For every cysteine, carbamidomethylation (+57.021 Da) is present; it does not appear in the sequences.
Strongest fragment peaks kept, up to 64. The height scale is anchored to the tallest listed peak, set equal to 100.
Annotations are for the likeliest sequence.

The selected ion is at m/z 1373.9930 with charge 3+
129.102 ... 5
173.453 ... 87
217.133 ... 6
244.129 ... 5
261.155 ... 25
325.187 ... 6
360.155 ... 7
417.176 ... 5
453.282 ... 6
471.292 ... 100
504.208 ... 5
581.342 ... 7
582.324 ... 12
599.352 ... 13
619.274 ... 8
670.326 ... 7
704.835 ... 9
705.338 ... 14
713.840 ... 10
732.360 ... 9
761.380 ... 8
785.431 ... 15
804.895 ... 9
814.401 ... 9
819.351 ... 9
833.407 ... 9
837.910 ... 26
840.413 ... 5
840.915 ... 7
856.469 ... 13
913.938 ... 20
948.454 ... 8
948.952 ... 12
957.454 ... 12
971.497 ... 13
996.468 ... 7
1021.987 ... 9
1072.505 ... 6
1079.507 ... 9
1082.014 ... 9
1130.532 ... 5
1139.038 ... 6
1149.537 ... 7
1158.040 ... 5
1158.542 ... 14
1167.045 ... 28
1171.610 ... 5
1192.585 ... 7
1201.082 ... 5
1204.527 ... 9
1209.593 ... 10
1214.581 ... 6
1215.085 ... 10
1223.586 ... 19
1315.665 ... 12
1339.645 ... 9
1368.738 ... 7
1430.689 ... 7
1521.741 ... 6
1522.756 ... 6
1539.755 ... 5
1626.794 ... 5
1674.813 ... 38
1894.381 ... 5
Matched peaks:
y2 +NK	261.155
y4 +PI	471.292
y5 +Q	599.352
y6 +W	785.431
y7 +A	856.469
y8 +D	971.497
y10 +SI	1171.610
y12 +GS	1315.665
y13 +D	1430.689
y15 +PF	1674.813
y15 2+	837.910
b5	619.274
b6 +L	732.360
b7 +T	833.407
b8 +Y	996.468
b11 +TIE	1339.645
b11 2+	670.326
b12 2+ +S	713.840
b13 +I	1539.755
b14 +S	1626.794
b16 2+ +AE	913.938
b17 2+ +S	957.454
b21 2+	1167.045
b22 2+ +I	1223.586
y1-H2O	129.102
y2-NH3	244.129
y4-H2O	453.282
y5-NH3	582.324
y21-NH3 2+	1139.038
b9-H2O	1079.507
b10-H2O	1192.585
b12-H2O 2+	704.835
b13-H2O	1521.741
b13-H2O 2+	761.380
b14-H2O 2+	804.895
b15-H2O 2+	840.413
b17-H2O 2+	948.454
b18-H2O 2+	1021.987
b19-H2O 2+	1072.505
b21-H2O 2+	1158.040
b21-NH3 2+	1158.542
b22-H2O 2+	1214.581
b22-NH3 2+	1215.085
int PIN	325.187
int PFD	360.155
int PFDG	417.176
int PFDGS	504.208
b12-H2O 2+ isotope	705.338
b15-H2O 2+ isotope	840.915
b17-H2O 2+ isotope	948.952
b13-H2O isotope	1522.756
Putative peptide: GTWHHLTYTIESISAESFTNGIPFDGSSIDAWQPINK
Certainty: confident, 99%
Molecular formula: C187H271N47O59
Calculated mass: 4118.9650 Da
Mass error: -1.9 ppm
Share of listed intensity explained: 78%
Backbone bonds with an ion: 21 of 36
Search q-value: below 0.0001
From protein: Glutamine synthetase (glnA, A0AA86E056)
Protein's organism: Sulfurospirillum multivorans
Neutral mass: 4118.957 Da
Order taken from the database: G1-H5, T9-E11, A15-E16, F18-G21, P23-F24, G26-S27, S28-I29, P34-I35, N36-K37

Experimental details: The study covers Sulfurospirillum multivorans and Sulfurospirillum cavolei NBRC 109482. Proteomics of Sulfurospirillum multivorans and Sulfurospirillum cavolei to study fermentative hydrogen production. Cells were grown on pyruvate alone (fermentation) or pyruvate with fumarate as electron acceptor (respiration), and their proteomes were compared to identify the hydrogenase and enzymes involved in fermentation. Sample details: material: cells; extract: crude extract, short SDS gel cleanup. Digestion was done with trypsin. Fragmentation was carried out by HCD, with Orbitrap Fusion as the instrument.